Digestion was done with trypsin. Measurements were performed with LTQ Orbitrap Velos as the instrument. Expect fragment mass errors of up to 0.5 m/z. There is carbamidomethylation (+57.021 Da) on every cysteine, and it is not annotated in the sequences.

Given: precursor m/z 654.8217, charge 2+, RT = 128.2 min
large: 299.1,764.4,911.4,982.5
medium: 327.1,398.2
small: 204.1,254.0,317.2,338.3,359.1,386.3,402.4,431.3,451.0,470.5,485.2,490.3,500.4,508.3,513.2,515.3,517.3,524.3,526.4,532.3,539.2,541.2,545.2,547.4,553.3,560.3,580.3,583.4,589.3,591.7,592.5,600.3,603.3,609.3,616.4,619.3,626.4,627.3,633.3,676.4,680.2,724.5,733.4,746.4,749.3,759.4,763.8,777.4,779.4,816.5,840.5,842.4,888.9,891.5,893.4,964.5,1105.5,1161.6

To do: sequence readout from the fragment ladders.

Taking the precursor at m/z 654.8217 with its charge of 2+, we get a neutral mass of 1307.629 Da.

We read the y series from the C-terminus, starting from water plus a proton (19.018):
y2 204.1: +185.1 = a mass that would fit A + N, or G + K/Q
y3 317.2: +113.1 = L/I
y4 431.3: +114.1 = N
y5 532.3: +101.0 = T
y6 633.3: +101.0 = T
y7 764.4: +131.1 = M
y8 911.4: +147.0 = F
y9 982.5: +71.1 = A
Subtract the last y ion from the whole peptide (MH+): 326.1 = maybe Y + Y

From a start of one proton (1.007), the b ions read from the N-terminal end:
b2 327.1: +326.1 = maybe Y + Y
b3 398.2: +71.1 = A
b4 545.2: +147.0 = F
b5 676.4: +131.2 = M
b6 777.4: +101.0 = T
b? 1105.5: +328.1 = residues left unassigned
From the last b ion up to MH+ less water: 185.1 = a mass that would fit A + N, or G + K/Q

That gives (326.1 Da)AFMTTNL(185.1 Da); these steps do not settle the rest. Each L may be isoleucine.

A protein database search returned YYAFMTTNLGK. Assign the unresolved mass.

The gap of 326.1 is YY, calculated 326.127.
The gap of 185.1 is GK, calculated 185.116.
Total: 1307.622 Da calculated, 1307.629 Da from the precursor.

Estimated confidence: confident
Assigned peaks: 982.5 y9, 911.4 y8, 764.4 y7, 299.1 a2, 327.1 b2, 398.2 b3, 517.3 a4, 532.3 y5, 431.3 y4, 545.2 b4, 759.4 b6-18, 1105.5 b9, 777.4 b6, 746.4 y7-18, 204.1 y2, 676.4 b5, 317.2 y3, 893.4 y8-18, 616.4 y6-17, 749.3 a6, 515.3 y5-17, 633.3 y6